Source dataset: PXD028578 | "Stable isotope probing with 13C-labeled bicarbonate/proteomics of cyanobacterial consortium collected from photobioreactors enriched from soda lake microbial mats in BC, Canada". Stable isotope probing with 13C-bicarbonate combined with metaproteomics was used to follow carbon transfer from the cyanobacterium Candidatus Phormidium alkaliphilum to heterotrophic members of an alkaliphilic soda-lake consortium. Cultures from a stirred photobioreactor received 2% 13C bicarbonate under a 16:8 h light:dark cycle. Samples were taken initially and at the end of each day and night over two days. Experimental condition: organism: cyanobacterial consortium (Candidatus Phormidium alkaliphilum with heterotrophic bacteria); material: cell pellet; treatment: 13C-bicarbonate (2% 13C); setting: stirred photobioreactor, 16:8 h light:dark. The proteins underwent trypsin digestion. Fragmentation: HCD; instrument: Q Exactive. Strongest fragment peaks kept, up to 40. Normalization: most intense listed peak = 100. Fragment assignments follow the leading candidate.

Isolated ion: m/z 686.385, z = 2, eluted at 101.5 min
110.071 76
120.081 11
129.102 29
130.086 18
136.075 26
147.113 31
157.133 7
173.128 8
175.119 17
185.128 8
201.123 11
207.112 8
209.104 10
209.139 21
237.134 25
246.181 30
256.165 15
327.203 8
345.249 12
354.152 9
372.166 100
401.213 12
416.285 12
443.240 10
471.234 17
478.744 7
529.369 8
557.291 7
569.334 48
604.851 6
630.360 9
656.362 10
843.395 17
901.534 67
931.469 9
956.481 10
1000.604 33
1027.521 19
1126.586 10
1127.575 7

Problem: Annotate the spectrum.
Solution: 147.113 y1+, 246.181 y2+, 345.249 y3+, 416.285 y4+, 529.369 y5+, 901.534 y9+, 1000.604 y10+, 569.334 y11++, 604.851 y12++, 372.166 b3+, 471.234 b4+, 843.395 b8+, 956.481 b9+, 478.744 b9++, 1027.521 b10+, 1126.586 b11+, 129.102 y1-H2O+, 130.086 y1-NH3+, 354.152 b3-H2O+, 207.112 a2+, 443.240 a4+, 157.133 int IA-CO, 173.128 int TV-CO, 185.128 int IA, 201.123 int TV, 209.104 int AH, 209.139 int HV-CO, 237.134 int HV, 110.071 imm(H), 136.075 imm(Y)

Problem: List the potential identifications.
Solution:
  YAHVGDTVIAVVK 99%